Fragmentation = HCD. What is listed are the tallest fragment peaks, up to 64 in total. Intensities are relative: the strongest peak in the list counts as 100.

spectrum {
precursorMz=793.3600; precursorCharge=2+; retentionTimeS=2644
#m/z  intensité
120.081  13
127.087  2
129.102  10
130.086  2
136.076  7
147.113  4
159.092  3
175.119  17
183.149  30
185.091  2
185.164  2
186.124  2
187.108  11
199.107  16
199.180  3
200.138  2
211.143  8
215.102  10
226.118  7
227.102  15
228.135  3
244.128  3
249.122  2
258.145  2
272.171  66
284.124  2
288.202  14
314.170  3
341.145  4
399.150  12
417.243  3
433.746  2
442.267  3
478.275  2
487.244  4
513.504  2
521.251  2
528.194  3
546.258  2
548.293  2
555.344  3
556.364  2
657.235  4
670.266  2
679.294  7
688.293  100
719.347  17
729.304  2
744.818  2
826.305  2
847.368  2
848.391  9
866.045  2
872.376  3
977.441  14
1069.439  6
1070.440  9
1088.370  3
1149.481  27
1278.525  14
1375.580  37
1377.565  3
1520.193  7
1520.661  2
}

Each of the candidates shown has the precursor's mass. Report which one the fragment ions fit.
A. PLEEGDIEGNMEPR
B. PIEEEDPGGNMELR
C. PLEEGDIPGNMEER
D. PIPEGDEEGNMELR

D, PIPEGDEEGNMELR.

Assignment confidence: 99%
What each peak is:
mz,ion
175.119,y1
183.149,a2
199.107,internal-PE-CO
211.143,b2
227.102,internal-PE
284.124,internal-PEG
288.202,y2
399.150,internal-PEGD
417.243,y3
528.194,internal-PEGDE
548.293,y4
657.235,internal-PEGDEE
679.294,y12-H2O 2+
688.293,y12 2+
719.347,y6
848.391,y7
977.441,y8
1149.481,y10
1278.525,y11
1375.580,y12